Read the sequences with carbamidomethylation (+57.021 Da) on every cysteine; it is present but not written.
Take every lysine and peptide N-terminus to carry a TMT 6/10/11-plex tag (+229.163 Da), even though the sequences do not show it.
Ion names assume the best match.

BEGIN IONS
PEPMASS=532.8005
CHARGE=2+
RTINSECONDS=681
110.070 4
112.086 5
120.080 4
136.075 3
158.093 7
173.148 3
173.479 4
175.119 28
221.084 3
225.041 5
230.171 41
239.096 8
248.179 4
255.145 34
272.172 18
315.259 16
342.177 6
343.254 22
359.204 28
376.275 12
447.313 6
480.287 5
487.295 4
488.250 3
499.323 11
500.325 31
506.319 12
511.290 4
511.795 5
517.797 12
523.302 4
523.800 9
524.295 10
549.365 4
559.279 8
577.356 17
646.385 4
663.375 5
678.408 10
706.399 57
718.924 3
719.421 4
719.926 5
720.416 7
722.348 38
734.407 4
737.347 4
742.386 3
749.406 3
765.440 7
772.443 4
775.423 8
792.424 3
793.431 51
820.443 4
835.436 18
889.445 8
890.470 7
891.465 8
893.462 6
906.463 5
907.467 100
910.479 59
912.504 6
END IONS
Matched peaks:
m/z 112.086: imm. R-NH3
m/z 136.075: imm. Y
m/z 158.093: y1-NH3
m/z 175.119: y1
m/z 230.171: whole tag
m/z 255.145: y2-NH3
m/z 272.172: y2
m/z 315.259: a1
m/z 342.177: y3-NH3
m/z 343.254: b1
m/z 359.204: y3
m/z 488.250: y4
m/z 506.319: b2
m/z 523.800: precursor-H2O^2+
m/z 549.365: a3
m/z 559.279: y5
m/z 577.356: b3
m/z 678.408: a4
m/z 706.399: b4
m/z 722.348: y6
m/z 765.440: a5
m/z 775.423: b5-H2O
m/z 793.431: b5
Sequence: IYAESPR
ID confidence: 99%
Could also be: none close
Modified residues: only the fixed ones; Chemical formula: C45[13C]4H78N11[15N]O14; Backbone bonds with an ion: 6 of 6

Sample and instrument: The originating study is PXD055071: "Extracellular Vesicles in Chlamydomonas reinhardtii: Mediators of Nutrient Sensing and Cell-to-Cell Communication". The origin of the sample is Chlamydomonas reinhardtii. Conditions of this sample: material: extracellular vesicles from culture medium. Proteins were proteolysed with trypsin. Fragmentation was carried out by HCD, with Orbitrap Fusion as the instrument.